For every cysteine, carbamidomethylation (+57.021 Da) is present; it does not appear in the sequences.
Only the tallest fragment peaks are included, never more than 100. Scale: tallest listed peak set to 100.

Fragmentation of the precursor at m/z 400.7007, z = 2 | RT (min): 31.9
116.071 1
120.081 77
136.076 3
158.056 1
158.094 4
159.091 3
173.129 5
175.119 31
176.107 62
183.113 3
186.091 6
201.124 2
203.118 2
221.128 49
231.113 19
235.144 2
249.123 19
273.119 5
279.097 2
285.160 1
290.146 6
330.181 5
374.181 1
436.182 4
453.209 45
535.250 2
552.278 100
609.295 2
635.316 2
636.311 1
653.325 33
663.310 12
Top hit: FTVYDR
Conf.: 99%
Elemental formula: C37H53N9O11; Calculated monoisotopic mass: 799.3865 Da; Precursor mass error: +0.5 ppm; Intensity explained: 82%; Organism: Homo sapiens; Order not shown by the fragments: none
Fragment matches: y4 at 552.28, immonium F at 120.08, a2 at 221.13, y3 at 453.21, y5 at 653.33, y1 at 175.12, b2 at 249.12, b2-H2O at 231.11, y2 at 290.15, y2-NH3 at 273.12, int TV-CO at 173.13, b3-H2O at 330.18, y1-NH3 at 158.09, y3-NH3 at 436.18, immonium Y at 136.08, int TV-H2O at 183.11, y4-NH3 at 535.25, y5-H2O at 635.32, int YD at 279.10, int TV at 201.12

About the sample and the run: The analysed material came from Homo sapiens. The peptides result from digestion with trypsin. Fragmented using HCD.